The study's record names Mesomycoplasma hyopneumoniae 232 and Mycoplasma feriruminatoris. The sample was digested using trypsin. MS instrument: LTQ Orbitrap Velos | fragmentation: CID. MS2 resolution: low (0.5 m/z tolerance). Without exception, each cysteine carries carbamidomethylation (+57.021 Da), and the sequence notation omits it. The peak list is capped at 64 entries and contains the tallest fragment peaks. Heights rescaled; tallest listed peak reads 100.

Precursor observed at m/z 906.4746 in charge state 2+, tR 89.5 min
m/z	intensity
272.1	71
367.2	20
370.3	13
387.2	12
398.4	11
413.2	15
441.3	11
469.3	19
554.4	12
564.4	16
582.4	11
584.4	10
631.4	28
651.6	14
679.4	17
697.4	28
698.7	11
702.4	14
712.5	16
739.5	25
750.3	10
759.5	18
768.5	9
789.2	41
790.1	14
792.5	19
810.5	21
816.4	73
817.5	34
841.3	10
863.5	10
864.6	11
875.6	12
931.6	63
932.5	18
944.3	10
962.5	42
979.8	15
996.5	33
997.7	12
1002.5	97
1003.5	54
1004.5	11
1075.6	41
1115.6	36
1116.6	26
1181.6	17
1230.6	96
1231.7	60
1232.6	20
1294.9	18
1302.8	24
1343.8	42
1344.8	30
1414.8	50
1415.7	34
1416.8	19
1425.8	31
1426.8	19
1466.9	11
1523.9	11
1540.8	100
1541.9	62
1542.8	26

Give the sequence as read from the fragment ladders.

Precursor m/z 906.4746 at 2+ works out to 1810.935 Da neutral mass.

y ladder from the C-terminus, baseline water + proton = 19.018:
y2 272.1: +253.1 = tentatively P + R, order unknown
y3 387.2: +115.1 = D
y5 631.4: +244.2 = tentatively D + E, or F + P, or L/I + M, or M(+15.99) + P, order unknown
y6 702.4: +71.0 = A
y7 759.5: +57.1 = G
y8 816.4: +56.9 = G
y9 931.6: +115.2 = D
y10 1002.5: +70.9 = A
y11 1115.6: +113.1 = L/I
y12 1230.6: +115.0 = D
y13 1343.8: +113.2 = L/I
y14 1414.8: +71.0 = A
Beyond the last y ion, up to the whole peptide (MH+): 397.1 = a gap, not read here

b ions: N-terminus first, starting mass one proton (1.007):
b? 398.4: +397.4 = a gap, not read here
b? 469.3: +70.9 = A
b? 582.4: +113.1 = L/I
b? 697.4: +115.0 = D
b? 810.5: +113.1 = L/I
b? 996.5: +186.0 = tentatively W, or A + D, or E + G, or S + V, order unknown
b? 1181.6: +185.1 = tentatively A + N, or G + K/Q, order unknown
b? 1294.9: +113.3 = L/I
b? 1425.8: +130.9 = M
b? 1540.8: +115.0 = D
Difference between MH+ less water and the last b ion: 253.1 = tentatively P + R, order unknown

That gives (397.4 Da)ALDLADGGALMD(253.1 Da); these steps do not settle the rest. Any L could be I.

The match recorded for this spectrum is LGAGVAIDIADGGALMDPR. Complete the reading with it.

LGAGV accounts for the 397.4 gap (calc. 397.233).
PR accounts for the 253.1 gap (calc. 253.154).
Peptide mass: 1810.925 Da (calculated).

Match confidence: fairly confident
Labelled peaks: y2 (272.1), y3 (387.2), y5 (631.4), y6 (702.4), y7 (759.5), y8 (816.4), y9 (931.6), y10 (1002.5), y11 (1115.6), y12 (1230.6), y13 (1343.8), y14 (1414.8), b5 (398.4), b6 (469.3), b7 (582.4), b8 (697.4), b9 (810.5), b11 (996.5), b14 (1181.6), b15 (1294.9), b16 (1425.8), b17 (1540.8), b7-H2O (564.4), b8-H2O (679.4), b9-H2O (792.5), b10-H2O (863.5), a5 (370.3), a6 (441.3), a7 (554.4), y8 iso1 (817.5), y9 iso1 (932.5), y10 iso1 (1003.5), y11 iso1 (1116.6), y12 iso1 (1231.7), y13 iso1 (1344.8), y14 iso1 (1415.7), b16 iso1 (1426.8), b17 iso1 (1541.9)